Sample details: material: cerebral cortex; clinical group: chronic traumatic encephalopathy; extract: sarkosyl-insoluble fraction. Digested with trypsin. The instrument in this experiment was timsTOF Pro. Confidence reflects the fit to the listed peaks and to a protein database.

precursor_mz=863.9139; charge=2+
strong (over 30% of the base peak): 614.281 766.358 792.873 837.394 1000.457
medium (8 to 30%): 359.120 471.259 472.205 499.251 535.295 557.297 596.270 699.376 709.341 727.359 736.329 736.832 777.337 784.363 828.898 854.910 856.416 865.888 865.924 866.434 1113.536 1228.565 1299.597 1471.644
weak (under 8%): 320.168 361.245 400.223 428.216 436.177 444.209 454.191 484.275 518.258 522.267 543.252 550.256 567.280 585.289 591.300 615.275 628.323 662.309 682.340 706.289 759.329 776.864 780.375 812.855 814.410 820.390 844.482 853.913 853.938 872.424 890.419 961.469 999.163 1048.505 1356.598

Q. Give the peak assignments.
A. 361.245 y3; 535.295 y4; 709.341 y5; 766.358 y6; 837.394 y7; 1000.457 y8; 1113.536 y9; 1228.565 y10; 1299.597 y11; 1471.644 y13; 736.329 y13²⁺; 792.873 y14²⁺; 428.216 b5; 499.251 b6; 614.281 b7; 727.359 b8; 890.419 b9; 961.469 b10; 518.258 y4-NH3; 784.363 y14-NH3²⁺; 596.270 b7-H2O; 872.424 b9-H2O; 471.259 a6; 854.910 parent-H2O²⁺; 359.120 N(+0.98)GAD internal; 736.832 y13²⁺ M+1

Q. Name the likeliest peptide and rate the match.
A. AALN(+0.98)GADIYAGC(+71.04)C(+71.04)TLK [highly likely]